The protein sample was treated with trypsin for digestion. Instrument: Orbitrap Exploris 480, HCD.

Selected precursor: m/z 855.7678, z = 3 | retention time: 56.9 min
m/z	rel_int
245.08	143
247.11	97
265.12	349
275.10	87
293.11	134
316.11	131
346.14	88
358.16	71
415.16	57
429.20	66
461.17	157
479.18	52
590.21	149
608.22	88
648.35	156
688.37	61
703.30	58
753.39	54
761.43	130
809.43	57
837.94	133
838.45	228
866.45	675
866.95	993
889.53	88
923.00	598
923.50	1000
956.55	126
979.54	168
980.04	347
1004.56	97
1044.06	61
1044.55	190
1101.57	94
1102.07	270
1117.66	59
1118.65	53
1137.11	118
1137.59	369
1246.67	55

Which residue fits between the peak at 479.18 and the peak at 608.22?
Subtraction gives 129.04, which matches the residue mass of glutamate (E) (129.04).

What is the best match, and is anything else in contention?
EYADEILGGLEEELDKIMTQIR (high)

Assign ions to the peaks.
internal DE 245.08
a2 265.12
b2-H2O 275.10
b2 293.11
internal ADE 316.11
b3-H2O 346.14
internal DEI 358.16
internal ADEI 429.20
b4-H2O 461.17
b4 479.18
b5-H2O 590.21
b5 608.22
y5 648.35
y11 2+ 688.37
b6-H2O 703.30
y6 761.43
y13 2+ 809.43
y14 2+ 837.94
y14 2+ iso1 838.45
y15 2+ 866.45
y15 2+ iso1 866.95
y7 889.53
y16 2+ 923.00
y16 2+ iso1 923.50
y17 2+ 979.54
y17 2+ iso1 980.04
y8 1004.56
y18 2+ 1044.06
y19 2+ 1101.57
y9 1117.66
y10 1246.67

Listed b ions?
b2, b4 and b5.

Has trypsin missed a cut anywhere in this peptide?
n = 1; after K16.